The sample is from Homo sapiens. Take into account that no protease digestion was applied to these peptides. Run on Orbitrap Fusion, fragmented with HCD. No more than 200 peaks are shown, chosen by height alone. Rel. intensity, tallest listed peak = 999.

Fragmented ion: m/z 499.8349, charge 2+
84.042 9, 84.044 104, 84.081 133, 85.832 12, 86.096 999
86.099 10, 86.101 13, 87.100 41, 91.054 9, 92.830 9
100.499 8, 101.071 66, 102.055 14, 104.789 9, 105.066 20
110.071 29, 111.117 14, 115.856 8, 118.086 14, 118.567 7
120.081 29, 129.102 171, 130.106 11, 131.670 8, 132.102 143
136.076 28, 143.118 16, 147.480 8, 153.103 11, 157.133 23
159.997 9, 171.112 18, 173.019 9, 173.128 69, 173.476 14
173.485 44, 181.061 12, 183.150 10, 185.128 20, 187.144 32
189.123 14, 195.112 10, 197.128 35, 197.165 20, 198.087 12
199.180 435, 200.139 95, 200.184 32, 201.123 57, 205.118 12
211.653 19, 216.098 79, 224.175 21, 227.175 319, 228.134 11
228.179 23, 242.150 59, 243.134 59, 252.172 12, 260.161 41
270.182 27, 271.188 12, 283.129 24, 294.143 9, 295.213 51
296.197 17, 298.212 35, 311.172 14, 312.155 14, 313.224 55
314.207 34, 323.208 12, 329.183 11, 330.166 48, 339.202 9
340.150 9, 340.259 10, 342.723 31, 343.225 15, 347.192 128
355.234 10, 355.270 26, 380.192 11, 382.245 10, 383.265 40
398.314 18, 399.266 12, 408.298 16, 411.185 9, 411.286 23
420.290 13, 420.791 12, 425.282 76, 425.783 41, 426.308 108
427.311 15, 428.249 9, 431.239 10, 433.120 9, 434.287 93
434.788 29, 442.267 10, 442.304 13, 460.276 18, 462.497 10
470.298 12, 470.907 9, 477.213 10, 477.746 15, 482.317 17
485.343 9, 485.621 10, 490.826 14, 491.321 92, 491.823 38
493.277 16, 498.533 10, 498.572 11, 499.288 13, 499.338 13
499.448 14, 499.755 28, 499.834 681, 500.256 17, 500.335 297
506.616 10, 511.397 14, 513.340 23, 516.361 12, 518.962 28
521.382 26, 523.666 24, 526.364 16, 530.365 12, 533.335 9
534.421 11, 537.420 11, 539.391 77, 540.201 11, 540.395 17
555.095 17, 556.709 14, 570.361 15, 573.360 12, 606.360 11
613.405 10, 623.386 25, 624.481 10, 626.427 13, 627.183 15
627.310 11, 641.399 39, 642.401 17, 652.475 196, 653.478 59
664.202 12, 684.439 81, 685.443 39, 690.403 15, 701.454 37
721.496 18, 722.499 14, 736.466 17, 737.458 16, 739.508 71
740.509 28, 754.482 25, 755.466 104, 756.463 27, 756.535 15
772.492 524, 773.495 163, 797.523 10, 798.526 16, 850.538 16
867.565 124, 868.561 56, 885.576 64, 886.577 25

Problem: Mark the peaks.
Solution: 132.102 is y1, 260.161 is y2, 347.192 is y3, 460.276 is y4, 573.360 is y5, 701.454 is y6, 772.492 is y7, 885.576 is y8, 227.175 is b2, 298.212 is b3, 426.308 is b4, 539.391 is b5, 652.475 is b6, 739.508 is b7, 867.565 is b8, 434.287 is b8(2+), 242.150 is y2-H2O, 243.134 is y2-NH3, 329.183 is y3-H2O, 330.166 is y3-NH3, 442.267 is y4-H2O, 754.482 is y7-H2O, 755.466 is y7-NH3, 408.298 is b4-H2O, 521.382 is b5-H2O, 721.496 is b7-H2O, 850.538 is b8-NH3, 425.282 is b8-H2O(2+), 199.180 is a2, 398.314 is a4, 511.397 is a5, 624.481 is a6, 490.826 is precursor-H2O(2+), 491.321 is precursor-NH3(2+), 499.834 is precursor(2+), 157.133 is int(LA-CO), 173.128 is int(LS-CO), 185.128 is int(LA), 198.087 is int(SQ-H2O), 200.139 is int(AK), 201.123 is int(LS), 216.098 is int(SQ), 296.197 is int(LLS-H2O), 313.224 is int(LAK), 314.207 is int(LLS), 355.270 is int(KLL), 442.304 is int(KLLS), 84.044 is imm(Q-NH3), 84.081 is imm(K-NH3), 86.096 is imm(L/I), 101.071 is imm(Q), 87.100 is imm(L/I) M+1, 200.184 is a2 M+1, 228.179 is b2 M+1, 425.783 is b8-H2O(2+) M+1, 427.311 is b4 M+1, 434.788 is b8(2+) M+1, 491.823 is precursor-NH3(2+) M+1, 500.335 is precursor(2+) M+1, 540.395 is b5 M+1, 653.478 is b6 M+1, 722.499 is b7-H2O M+1, 740.509 is b7 M+1, 756.463 is y7-NH3 M+1, 773.495 is y7 M+1, 868.561 is b8 M+1, 886.577 is y8 M+1

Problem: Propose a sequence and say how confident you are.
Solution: LLAKLLSQL
Estimated probability: 99%
Other candidates: none

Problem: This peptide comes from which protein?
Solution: Uncharacterized protein C15orf39 (C15orf39, Q6ZRI6), residues 814 to 822.

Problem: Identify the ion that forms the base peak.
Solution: The identity of the m/z 86.096 peak is imm(L/I): the immonium ion of leucine or isoleucine.